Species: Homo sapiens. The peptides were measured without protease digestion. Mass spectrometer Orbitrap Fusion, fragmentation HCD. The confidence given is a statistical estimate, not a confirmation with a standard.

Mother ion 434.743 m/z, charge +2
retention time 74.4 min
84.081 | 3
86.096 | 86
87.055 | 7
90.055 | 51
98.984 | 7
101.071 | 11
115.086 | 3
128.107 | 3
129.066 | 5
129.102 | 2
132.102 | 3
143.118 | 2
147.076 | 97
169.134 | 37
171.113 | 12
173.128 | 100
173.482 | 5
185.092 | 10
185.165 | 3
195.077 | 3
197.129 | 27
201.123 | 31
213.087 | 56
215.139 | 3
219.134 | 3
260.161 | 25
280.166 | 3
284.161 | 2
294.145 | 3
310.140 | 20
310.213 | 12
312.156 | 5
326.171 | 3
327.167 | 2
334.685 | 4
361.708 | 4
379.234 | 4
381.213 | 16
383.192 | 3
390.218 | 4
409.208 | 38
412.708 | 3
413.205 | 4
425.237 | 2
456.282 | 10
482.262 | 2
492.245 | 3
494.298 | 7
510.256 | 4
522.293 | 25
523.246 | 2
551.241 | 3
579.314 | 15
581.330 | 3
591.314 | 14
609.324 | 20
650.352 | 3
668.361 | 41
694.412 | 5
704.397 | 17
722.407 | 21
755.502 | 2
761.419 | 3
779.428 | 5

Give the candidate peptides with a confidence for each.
{"SLPDPVLGA": "very strong"}

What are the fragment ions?
a2 173.128 | y2 147.076 | immonium L/I 86.096 | PD internal 213.087 | y1 90.055 | y7 668.361 | PDPV internal 409.208 | PV-CO internal 169.134 | b2 201.123 | PV internal 197.129 | y3 260.161 | PDPVL internal 522.293 | b7 722.407 | b6 609.324 | PDP internal 310.140 | b7-H2O 704.397 | PDPVLG internal 579.314 | b6-H2O 591.314 | PVL internal 310.213 | LG internal 171.113 | y5 456.282 | PD-CO internal 185.092 | y2-H2O 129.066 | b8 779.428 | DPV internal 312.156 | a7 694.412 | b5 510.256 | b4 413.205 | b5-H2O 492.245 | LPD internal 326.171 | y7-H2O 650.352 | b8-H2O 761.419 | b3-H2O 280.166 | a6 581.330 | LG-CO internal 143.118 | DPVL internal 425.237 | a5 482.262

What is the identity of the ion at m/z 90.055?
The signal at m/z 90.055 is annotated y1: the last residue (A), charge 1+.

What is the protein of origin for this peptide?
Solute carrier family 23 member 2 (SLC23A2, Q9UGH3), residues 481 to 489.